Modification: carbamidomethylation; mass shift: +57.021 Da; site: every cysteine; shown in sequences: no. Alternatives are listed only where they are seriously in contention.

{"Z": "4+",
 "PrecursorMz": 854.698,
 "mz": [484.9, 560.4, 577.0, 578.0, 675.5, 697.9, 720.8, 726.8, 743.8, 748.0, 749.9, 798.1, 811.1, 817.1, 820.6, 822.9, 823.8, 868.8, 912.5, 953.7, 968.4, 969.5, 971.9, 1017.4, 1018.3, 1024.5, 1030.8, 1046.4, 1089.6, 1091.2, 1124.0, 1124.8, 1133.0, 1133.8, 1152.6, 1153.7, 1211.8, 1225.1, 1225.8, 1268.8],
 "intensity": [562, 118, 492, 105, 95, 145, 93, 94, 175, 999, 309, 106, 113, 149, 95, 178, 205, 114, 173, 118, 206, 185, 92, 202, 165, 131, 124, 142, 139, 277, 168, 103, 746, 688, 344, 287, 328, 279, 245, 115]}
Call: TKVPEVTKPSLSQPTAASPIGSSPSPPVN[Deamidated]GGNNAK (moderate) or TKVPEVTKPSLSQ[Deamidated]PTAASPIGSSPSPPVNGGNNAK (very weak)
The doubt is over which residue is modified.
Precursor neutral mass: 3414.763 Da
Annotation (best match): {"1133.0": "b23++", "484.9": "y10++", "577.0": "y12++", "1152.6": "y12+", "1153.7": "y12+ 13C", "1225.1": "b25++", "968.4": "y10+", "1017.4": "b20++", "560.4": "y6+", "953.7": "y21-H2O++", "868.8": "b17++", "675.5": "y7+"}

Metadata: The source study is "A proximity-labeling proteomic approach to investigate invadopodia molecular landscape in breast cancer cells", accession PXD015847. The analysed material came from Homo sapiens. The sample: strain: MDA-MB-231; material: cells; extract: avidin pulldown of biotinylated proteins. Protease: trypsin. Spectra from LTQ Orbitrap Velos. The fragment scans are low resolution (about ±0.5 m/z).